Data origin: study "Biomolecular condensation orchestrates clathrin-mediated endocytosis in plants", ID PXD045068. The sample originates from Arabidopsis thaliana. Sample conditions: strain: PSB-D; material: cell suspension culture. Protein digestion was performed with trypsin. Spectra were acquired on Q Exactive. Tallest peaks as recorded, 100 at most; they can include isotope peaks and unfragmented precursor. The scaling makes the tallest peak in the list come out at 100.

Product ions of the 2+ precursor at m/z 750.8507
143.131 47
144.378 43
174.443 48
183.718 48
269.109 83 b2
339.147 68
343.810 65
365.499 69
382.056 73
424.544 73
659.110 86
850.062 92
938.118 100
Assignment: MHMVDHITSHHR (uncertain, 60%) / anything else (uncertain, 40%)
Neutral mass: 1499.687 Da